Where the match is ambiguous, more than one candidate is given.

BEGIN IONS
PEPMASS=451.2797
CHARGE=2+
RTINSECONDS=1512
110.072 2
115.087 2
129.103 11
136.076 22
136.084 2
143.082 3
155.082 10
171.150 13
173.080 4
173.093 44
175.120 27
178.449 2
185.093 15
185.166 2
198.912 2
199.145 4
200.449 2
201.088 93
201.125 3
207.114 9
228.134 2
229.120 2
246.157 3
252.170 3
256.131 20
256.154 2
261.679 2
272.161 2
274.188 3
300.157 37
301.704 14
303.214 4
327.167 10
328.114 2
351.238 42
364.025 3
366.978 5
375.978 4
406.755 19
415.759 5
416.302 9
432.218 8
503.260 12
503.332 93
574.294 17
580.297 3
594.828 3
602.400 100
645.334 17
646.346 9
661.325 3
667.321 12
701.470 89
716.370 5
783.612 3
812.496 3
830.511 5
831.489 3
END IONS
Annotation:
- 171.150: int VV-CO
- 173.093: a2
- 175.120: y1
- 199.145: int VV
- 201.088: b2
- 201.125: int SL
- 229.120: int EV
- 252.170: y4++
- 272.161: a3
- 300.157: b3
- 301.704: y5++
- 303.214: y2
- 351.238: y6++
- 406.755: y7-H2O++
- 415.759: y7++
- 416.302: y3
- 503.332: y4
- 602.400: y5
- 701.470: y6
- 812.496: y7-H2O
- 830.511: y7
Top hit: AEVVSLKR (very strong)
Chemical formula: C39H72N12O12
Error: +6.2 ppm
Protein's organism: Homo sapiens
Neutral mass: 900.545 Da
Order not shown by the fragments: none

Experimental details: Taxon: Homo sapiens. Peptide fragmentation: HCD.